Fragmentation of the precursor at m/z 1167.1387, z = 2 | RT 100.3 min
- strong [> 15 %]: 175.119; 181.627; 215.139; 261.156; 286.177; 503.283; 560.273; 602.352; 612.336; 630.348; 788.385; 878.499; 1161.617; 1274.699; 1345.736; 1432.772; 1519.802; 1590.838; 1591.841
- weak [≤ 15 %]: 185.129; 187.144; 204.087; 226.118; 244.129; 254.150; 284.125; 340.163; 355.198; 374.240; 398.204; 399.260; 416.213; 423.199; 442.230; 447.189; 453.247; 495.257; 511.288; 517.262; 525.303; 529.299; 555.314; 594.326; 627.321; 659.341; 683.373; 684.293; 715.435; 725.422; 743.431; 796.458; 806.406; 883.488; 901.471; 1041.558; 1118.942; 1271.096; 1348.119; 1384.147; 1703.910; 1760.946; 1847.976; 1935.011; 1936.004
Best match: TIALSSGIASSALPADYLVEINK, probability 0.99
Modifications: none
Calculated mass: 2332.2526 Da
Precursor mass error: +4.4 ppm
Share of listed intensity explained: 71%
Cleavages seen: 18 of 22
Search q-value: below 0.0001
Neutral mass: 2332.263 Da
Residues the ladder does not order: T1-I2, P14-D16, N22-K23
Fragment assignments: 1161.617 y10; 1591.841 y15 isotope; 286.177 b3; 1590.838 y15; 1519.802 y14; 503.283 y4; 612.336 b7-H2O; 1274.699 y11; 602.352 y5; 215.139 b2; 261.156 y2; 878.499 y7; 1345.736 y12; 1432.772 y13; 560.273 int PADYL; 630.348 b7; 187.144 a2; 659.341 int PADYLV; 715.435 y6; 374.240 y3; 725.422 b8-H2O; 284.125 int PAD; 1041.558 b12-H2O; 1847.976 y18; 743.431 b8; 1936.004 y19 isotope; 399.260 b4; 1760.946 y17; 796.458 b9-H2O; 447.189 int PADY; 883.488 b10-H2O; 1935.011 y19; 185.129 int IA; 555.314 b6-H2O; 244.129 y2-NH3; 1703.910 y16

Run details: The sample was obtained from Cricetulus griseus. Sample conditions: strain: CHO-K1GS (non-antibody producing); material: cell pellet; medium: CD FortiCHO with 4 mM L-glutamine; treatment: cycloheximide before harvest; dose: 100 µg/ml for 5 min; time: 96 h (exponential phase). The peptides result from digestion with trypsin. Spectra were recorded on Orbitrap Eclipse using HCD fragmentation.